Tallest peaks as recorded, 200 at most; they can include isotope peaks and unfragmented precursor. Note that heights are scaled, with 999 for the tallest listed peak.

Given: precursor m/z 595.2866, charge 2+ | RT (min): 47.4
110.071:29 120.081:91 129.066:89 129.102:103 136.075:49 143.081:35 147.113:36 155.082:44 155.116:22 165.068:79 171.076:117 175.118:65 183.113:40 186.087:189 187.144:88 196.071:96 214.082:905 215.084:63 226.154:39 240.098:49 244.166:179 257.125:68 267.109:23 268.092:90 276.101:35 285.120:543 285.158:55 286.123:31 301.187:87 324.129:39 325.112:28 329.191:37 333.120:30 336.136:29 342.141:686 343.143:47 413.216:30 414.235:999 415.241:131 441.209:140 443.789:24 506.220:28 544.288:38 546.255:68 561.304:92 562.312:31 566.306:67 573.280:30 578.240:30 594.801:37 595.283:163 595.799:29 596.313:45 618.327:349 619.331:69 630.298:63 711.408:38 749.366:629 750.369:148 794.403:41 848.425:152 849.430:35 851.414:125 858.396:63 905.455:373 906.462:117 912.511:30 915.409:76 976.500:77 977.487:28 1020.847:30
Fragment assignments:
147.113,y1 +K
244.166,y2 +P
301.187,y3 +G
414.235,y4 +P[Oxidation]
561.304,y5 +F
618.327,y6 +G
749.366,y7 +M
905.455,y9 +GV
976.500,y10 +A
214.082,b2 +[Formyl]-GQ
285.120,b3 +A
342.141,b4 +G
441.209,b5 +V
129.102,y1-H2O
226.154,y2-H2O
196.071,b2-H2O
267.109,b3-H2O
268.092,b3-NH3
324.129,b4-H2O
325.112,b4-NH3
186.087,a2
257.125,a3
413.216,a5
595.283,precursor^2+
129.066,AG internal
143.081,P[Oxidation]G-CO internal
155.082,GP internal
171.076,P[Oxidation]G internal
336.136,MGF internal
120.081,imm. F
215.084,b2 isotope
286.123,b3 isotope
343.143,b4 isotope
415.241,y4 isotope
562.312,y5 isotope
619.331,y6 isotope
750.369,y7 isotope
906.462,y9 isotope
Peptide: [Formyl]-GQAGVMGFP[Oxidation]GPK
Confidence in the match: fairly confident, 90%
Modified residues: formylation on the N-terminus and oxidation on P9
Elemental formula: C52H80N14O16S
Precursor error: -0.9 ppm
Explained intensity: 81%
Protein match: Collagen alpha-1(I) chain (COL1A1, P02452)
Position in protein: 575-586
Order taken from the database: G1-Q2

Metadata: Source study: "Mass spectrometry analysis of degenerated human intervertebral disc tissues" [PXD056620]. organism=Homo sapiens. Degenerated human intervertebral disc tissues from patients undergoing surgery for low back pain were graded histologically as mild or severe degeneration. Label-free proteomics compared protein abundance between the two groups, with matched plasma also analysed. Sample details: material: intervertebral disc; clinical group: degenerative disc disease. Proteins were proteolysed with trypsin. The mass spectrometer used was Q Exactive HF, with HCD as the fragmentation method.